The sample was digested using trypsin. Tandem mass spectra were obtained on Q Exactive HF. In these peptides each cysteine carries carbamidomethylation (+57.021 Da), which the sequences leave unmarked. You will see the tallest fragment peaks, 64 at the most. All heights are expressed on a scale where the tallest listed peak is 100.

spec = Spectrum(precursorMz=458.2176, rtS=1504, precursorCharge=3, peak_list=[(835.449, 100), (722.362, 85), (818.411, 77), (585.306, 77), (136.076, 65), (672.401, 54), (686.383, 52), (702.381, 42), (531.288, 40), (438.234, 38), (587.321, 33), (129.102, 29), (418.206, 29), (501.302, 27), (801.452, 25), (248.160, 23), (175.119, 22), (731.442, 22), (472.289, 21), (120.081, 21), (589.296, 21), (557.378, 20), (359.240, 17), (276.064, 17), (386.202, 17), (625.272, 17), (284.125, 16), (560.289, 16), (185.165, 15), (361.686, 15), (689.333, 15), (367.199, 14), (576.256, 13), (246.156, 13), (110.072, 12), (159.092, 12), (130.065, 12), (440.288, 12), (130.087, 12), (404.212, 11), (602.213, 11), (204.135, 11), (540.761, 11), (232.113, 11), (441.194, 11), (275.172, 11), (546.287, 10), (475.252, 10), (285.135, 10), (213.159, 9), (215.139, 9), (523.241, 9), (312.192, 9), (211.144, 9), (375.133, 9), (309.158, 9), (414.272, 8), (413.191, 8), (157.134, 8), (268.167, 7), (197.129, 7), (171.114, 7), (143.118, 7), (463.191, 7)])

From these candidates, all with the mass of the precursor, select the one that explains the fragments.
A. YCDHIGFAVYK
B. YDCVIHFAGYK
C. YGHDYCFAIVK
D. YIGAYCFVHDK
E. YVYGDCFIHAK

The answer is B. Number of matched b and y ions: 0 for A, 6 for B, 0 for C, 0 for D and 0 for E.

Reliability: 99%
Fragment assignments:
- 367.199: y3
- 438.234: y4
- 585.306: y5
- 722.362: y6
- 361.686: y6++
- 835.449: y7
- 129.102: y1-H2O
- 130.087: y1-NH3
- 375.133: internal DCV
- 110.072: imm(H)
- 120.081: imm(F)
- 136.076: imm(Y)